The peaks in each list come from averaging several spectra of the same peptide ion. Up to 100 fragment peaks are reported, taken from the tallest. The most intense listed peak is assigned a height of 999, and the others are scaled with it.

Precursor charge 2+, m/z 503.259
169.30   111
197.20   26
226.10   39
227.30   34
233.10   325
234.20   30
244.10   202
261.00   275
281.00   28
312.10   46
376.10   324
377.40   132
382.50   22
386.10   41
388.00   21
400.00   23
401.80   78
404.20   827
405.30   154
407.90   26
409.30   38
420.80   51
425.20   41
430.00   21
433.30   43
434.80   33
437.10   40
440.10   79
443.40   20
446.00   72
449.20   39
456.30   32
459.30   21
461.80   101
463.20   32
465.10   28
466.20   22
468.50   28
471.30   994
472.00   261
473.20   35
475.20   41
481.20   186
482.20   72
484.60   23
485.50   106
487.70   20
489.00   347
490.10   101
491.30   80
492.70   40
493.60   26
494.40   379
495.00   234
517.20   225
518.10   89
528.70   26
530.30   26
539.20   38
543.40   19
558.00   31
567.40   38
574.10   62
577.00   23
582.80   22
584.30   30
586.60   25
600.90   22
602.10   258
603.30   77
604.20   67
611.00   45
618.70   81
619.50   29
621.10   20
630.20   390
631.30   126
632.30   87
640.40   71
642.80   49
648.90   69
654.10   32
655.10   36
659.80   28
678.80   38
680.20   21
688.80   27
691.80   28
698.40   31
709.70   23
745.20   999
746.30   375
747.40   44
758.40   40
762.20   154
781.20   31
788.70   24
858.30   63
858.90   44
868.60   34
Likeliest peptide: M(+15.99)LDLIC(+57.02)PK
ID confidence: secure, 99%
Modified residues: oxidation on M1 and carbamidomethylation on C6
Formula: C43H76N10O13S2
Calculated monoisotopic mass: 1004.5035 Da
Cleavages seen: 6 of 7
From protein: Periplasmic trehalase (treA, P13482)
Species: Escherichia coli
Stretches of unproven order: P7-K8
Matched peaks:
233.10: a2
244.10: y2
261.00: b2
376.10: b3
404.20: y3
405.30: y3 13C
489.00: b4
490.10: b4 13C
494.40: precursor-H2O^2
495.00: precursor-NH3^2
517.20: y4
518.10: y4 13C
602.10: b5
630.20: y5
631.30: y5 13C
745.20: y6
746.30: y6 13C
762.20: b6
858.30: y7

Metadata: Taxonomy: Escherichia coli. Peptides were fragmented with CID. MS2 resolution: low (0.5 m/z tolerance).